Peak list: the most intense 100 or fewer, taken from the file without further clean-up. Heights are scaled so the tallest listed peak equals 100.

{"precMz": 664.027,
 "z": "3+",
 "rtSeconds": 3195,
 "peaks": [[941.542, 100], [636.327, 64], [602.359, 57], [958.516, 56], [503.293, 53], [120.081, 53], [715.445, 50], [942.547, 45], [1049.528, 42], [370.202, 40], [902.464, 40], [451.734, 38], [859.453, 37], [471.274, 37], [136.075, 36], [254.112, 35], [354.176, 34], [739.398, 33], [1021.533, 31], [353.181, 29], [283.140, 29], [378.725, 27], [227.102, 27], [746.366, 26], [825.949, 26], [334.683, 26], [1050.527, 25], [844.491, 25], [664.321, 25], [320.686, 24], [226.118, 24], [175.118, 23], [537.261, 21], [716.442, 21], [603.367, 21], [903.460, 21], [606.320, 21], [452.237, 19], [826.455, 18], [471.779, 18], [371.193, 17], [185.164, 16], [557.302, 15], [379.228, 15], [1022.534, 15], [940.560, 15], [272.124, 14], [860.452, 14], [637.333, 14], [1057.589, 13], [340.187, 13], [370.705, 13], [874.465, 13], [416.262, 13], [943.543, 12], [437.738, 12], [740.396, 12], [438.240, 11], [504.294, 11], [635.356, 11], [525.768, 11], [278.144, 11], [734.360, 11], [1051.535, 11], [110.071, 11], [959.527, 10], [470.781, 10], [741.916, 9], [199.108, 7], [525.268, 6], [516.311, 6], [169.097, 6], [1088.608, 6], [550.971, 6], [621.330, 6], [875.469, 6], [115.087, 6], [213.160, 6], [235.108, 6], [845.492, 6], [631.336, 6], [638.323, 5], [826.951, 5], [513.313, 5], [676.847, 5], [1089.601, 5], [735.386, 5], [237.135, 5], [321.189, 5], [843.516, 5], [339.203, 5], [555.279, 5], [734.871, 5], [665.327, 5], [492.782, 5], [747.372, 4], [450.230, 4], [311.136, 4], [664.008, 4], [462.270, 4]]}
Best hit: FRHNIAYFPQ[+0.9840]IVSVAAR
Chance of being right: 99%
Mods: deamidation on Q10
Formula: C93H140N26O23
Bonds covered: 11 of 16
Source protein: Isochorismatase domain-containing protein 2 (ISOC2, Q96AB3)
Neutral mass: 1989.059 Da
Identified fragments:
imm H 110.071
imm F 120.081
imm Y 136.075
y_1 175.118
internal IV-28 185.164
internal PQ[+0.9840]-28 199.108
internal IV 213.160
internal PQ[+0.9840] 227.102
internal AY 235.108
b_4^2+ 278.144
internal YF 311.136
b_5^2+ 334.683
internal PQ[+0.9840]I 340.187
b_6^2+ 370.202
b_6^2+ isotope 370.705
y_4 416.262
b_7^2+ 451.734
b_7^2+ isotope 452.237
y_9-18^2+ 462.270
y_9^2+ 471.274
y_9^2+ isotope 471.779
y_5 503.293
y_5 isotope 504.294
b_8^2+ 525.268
b_4-18 537.261
b_4 555.279
y_6 602.359
y_6 isotope 603.367
b_10^2+ 638.323
y_7 715.445
y_7 isotope 716.442
b_12-18^2+ 735.386
b_6 739.398
b_6 isotope 740.396
y_8 844.491
y_8 isotope 845.492
a_7 874.465
a_7 isotope 875.469
b_7 902.464
b_7 isotope 903.460
y_9 941.542
y_9 isotope 942.547
y_9 2nd isotope 943.543
a_8 1021.533
a_8 isotope 1022.534
b_8 1049.528
b_8 isotope 1050.527
b_8 2nd isotope 1051.535
y_10 1088.608

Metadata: Sample: Homo sapiens. The digestion used trypsin. Peptides were fragmented with HCD.